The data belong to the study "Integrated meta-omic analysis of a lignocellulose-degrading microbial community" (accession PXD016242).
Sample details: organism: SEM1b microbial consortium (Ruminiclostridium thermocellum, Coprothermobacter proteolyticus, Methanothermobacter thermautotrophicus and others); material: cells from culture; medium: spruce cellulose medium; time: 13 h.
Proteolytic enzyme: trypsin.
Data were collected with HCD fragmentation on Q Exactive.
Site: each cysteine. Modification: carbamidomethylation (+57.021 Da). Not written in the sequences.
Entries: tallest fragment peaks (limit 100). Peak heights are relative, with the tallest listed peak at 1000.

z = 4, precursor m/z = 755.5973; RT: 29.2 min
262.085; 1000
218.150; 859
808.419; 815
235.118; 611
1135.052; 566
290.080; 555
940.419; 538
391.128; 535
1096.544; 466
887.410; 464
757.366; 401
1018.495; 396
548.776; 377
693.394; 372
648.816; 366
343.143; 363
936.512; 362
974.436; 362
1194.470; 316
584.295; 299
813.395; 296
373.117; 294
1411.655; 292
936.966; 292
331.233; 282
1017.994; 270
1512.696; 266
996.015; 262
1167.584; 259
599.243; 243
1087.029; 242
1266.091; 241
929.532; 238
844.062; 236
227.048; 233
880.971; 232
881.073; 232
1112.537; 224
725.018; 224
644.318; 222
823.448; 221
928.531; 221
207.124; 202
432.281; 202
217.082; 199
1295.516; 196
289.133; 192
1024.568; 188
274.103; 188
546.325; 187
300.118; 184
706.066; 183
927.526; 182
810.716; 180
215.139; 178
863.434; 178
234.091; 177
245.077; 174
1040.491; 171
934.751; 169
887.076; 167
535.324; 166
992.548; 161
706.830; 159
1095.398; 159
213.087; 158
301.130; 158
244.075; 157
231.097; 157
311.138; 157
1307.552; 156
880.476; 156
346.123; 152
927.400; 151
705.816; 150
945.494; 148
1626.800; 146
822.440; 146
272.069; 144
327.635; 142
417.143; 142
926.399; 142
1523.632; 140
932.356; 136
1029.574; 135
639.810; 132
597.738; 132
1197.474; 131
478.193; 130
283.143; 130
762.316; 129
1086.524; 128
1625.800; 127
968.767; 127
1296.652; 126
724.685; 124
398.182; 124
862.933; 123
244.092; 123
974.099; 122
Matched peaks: 218.150 is y2, 331.233 is y3, 432.281 is y4, 546.325 is y5, 693.394 is y6, 808.419 is y7, 936.512 is y8, 1096.544 is y9, 548.776 is y9^2+, 1167.584 is y10, 584.295 is y10^2+, 648.816 is y11^2+, 1411.655 is y12, 1512.696 is y13, 813.395 is y14^2+, 862.933 is y15^2+, 1017.994 is y17^2+, 1086.524 is y18^2+, 724.685 is y18^3+, 1135.052 is y19^2+, 844.062 is y21^3+, 887.076 is y22^3+, 940.419 is y23^3+, 974.099 is y24^3+, 1295.516 is b10, 934.751 is b23^3+, 639.810 is y11-H2O^2+, 343.143 is b3-H2O, 346.123 is int. TDE, 373.117 is int. TCE-H2O, 391.128 is int. TCE, 398.182 is int. PHY, 478.193 is int. DFNT, 644.318 is int. PHYFV, 725.018 is y18^3+ M+1, 863.434 is y15^2+ M+1, 887.410 is y22^3+ M+1, 974.436 is y24^3+ M+1, 1018.495 is y17^2+ M+1, 1087.029 is y18^2+ M+1
First choice: VTCETCPHYFVLTDEACKDFNTLAK
Confidence: 99%
Mods: only the fixed ones | Theoretical neutral mass: 3018.3562 Da | Intensity explained: 49% | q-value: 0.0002 | Organism: Acetivibrio thermocellus | Order taken from the database: T5-C6, Y9-F10, A24-K25